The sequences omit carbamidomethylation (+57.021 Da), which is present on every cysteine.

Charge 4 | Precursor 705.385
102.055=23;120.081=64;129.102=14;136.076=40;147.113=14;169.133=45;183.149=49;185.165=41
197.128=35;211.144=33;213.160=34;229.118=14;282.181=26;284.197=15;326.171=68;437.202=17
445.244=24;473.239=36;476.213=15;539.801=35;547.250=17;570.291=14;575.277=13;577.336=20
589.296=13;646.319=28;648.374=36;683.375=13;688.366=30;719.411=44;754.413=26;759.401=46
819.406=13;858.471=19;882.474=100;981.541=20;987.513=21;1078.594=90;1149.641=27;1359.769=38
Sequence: IVAFADAAVEPIDFPIAPVYAASMVLK
Probability: 0.99
Formula: C134H208N28O36S
Calculated mass: 2817.5027 Da
Intensity explained: 88%
Bond coverage: 15 of 26
Source protein: Acetyl-CoA acetyltransferase, mitochondrial (ACAT1, P24752)
Protein's organism: Homo sapiens
Neutral mass: 2817.511 Da
Peak assignments:
147.11,y1
577.34,y5
648.37,y6
719.41,y7
882.47,y8
981.54,y9
1078.59,y10
539.80,y10 2+
1149.64,y11
1359.77,y13
213.16,b2
284.20,b3
688.37,b7
759.40,b8
858.47,b9
987.51,b10
129.10,y1-H2O
185.17,a2
169.13,int PV-CO
183.15,int PI-CO
197.13,int PV
211.14,int PI
229.12,int VE
282.18,int PIA
326.17,int VEP
473.24,int PIDF
570.29,int PIDFP
589.30,int PVYAAS
683.38,int PIDFPI
102.06,immonium E
120.08,immonium F
136.08,immonium Y

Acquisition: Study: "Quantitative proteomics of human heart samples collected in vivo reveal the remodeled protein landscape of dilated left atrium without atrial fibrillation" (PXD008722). Organism: Homo sapiens. Conditions of this sample: material: right atrium biopsy; clinical group: mitral valve regurgitation; fraction: 5. The peptides result from digestion with trypsin. Recorded with HCD fragmentation (instrument: Q Exactive).